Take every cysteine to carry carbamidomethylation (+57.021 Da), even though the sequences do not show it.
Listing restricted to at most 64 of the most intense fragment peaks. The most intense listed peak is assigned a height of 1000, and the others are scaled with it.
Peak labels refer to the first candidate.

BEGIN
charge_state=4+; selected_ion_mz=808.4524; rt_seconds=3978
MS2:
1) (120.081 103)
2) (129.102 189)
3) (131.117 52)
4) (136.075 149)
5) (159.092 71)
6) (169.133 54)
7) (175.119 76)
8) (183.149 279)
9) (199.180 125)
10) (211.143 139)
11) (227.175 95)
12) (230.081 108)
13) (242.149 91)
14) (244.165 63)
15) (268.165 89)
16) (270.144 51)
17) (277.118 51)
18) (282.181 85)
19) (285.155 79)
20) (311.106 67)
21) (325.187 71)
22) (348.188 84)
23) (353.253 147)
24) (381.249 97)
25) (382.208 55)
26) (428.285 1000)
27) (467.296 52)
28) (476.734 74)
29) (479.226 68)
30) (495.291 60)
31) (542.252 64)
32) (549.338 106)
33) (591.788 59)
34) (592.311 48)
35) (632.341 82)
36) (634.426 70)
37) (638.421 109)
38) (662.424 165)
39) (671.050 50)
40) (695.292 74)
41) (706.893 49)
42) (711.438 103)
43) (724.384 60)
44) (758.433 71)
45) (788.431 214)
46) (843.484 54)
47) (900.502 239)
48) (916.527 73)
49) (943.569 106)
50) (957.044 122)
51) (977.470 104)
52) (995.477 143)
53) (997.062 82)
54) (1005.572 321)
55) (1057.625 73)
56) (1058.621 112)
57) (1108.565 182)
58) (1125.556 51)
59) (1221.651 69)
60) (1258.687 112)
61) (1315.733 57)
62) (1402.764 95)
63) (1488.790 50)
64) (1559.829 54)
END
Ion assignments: 120.081 imm(F); 129.102 y1-H2O; 285.155 internal ING; 325.187 internal PIN; 348.188 y3; 382.208 internal PING; 479.226 y4; 495.291 internal PINGL; 592.311 y5; 632.341 b6; 758.433 y14^2+; 788.431 y7; 843.484 y16^2+; 900.502 y17^2+; 916.527 y8; 957.044 y18^2+; 977.470 b9-H2O; 995.477 b9; 997.062 y19-NH3^2+; 1005.572 y19^2+; 1108.565 b10; 1221.651 b11; 1315.733 y12; 1402.764 y13
Putative peptide: AKFDGIFESLLPINGLLSGDKVKPVLMNSK, 99%
PTMs: none
Formula: C148H244N36O42S
Share of listed intensity explained: 37%
Bonds covered: 15 of 29
Protein: Epidermal growth factor receptor substrate 15-like 1 (EPS15L1, Q9UBC2)
Protein positions: 129-158
Protein's organism: Homo sapiens
Neutral mass: 3229.780 Da

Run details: The sample under study is from Homo sapiens. Recorded for this sample: clinical group: histologically normal; time: fetal; material: testis; extract: basic reversed-phase peptide fractionation; method: basic reversed-phase fractionation, LTQ Orbitrap Elite; fraction: 03. Digestion: trypsin. The data were collected using HCD fragmentation.